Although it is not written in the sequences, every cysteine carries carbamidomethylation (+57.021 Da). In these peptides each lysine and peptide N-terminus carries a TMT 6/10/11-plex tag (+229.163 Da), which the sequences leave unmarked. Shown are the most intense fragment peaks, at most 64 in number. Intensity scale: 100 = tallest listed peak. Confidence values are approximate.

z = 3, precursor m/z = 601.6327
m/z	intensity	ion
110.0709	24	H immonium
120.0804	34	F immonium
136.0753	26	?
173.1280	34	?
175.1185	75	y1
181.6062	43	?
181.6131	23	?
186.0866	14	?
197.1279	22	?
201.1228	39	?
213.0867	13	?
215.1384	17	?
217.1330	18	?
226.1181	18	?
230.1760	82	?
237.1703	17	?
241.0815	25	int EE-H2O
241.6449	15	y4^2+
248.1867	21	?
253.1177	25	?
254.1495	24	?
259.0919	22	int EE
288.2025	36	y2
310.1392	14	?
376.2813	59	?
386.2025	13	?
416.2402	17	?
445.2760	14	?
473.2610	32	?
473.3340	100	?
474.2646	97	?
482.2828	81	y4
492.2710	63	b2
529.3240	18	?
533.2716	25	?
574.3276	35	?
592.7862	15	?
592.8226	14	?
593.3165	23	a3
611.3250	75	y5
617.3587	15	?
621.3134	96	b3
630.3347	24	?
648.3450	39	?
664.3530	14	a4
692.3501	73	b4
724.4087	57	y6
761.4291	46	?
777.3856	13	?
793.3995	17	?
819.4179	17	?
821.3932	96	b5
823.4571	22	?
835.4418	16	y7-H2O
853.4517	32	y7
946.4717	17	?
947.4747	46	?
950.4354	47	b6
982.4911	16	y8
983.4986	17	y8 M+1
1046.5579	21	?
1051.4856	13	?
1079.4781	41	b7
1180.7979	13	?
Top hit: FDEAEEELEGHLR - 0.99
Mods: only the fixed ones | Molecular formula: C75[13C]4H120N19[15N]O28 | Calculated mass: 1801.8685 Da | Error: +4.3 ppm | Bonds covered: 10 of 12 | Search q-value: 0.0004 | From protein: Uncharacterized protein YhcO (yhcO, P64618) | Protein positions: 73-85 | Organism: Escherichia coli | Observed mass: 1801.876 Da | Order not shown by the fragments: F1-D2, G10-H11

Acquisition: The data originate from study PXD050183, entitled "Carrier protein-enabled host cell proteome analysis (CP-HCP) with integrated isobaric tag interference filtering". The sample analysed here came from Escherichia coli. Sample details: strain: DH5-alpha; material: cell lysate digest; medium: LB broth. Proteolysis was carried out with trypsin. Run on Orbitrap Fusion, fragmented with HCD.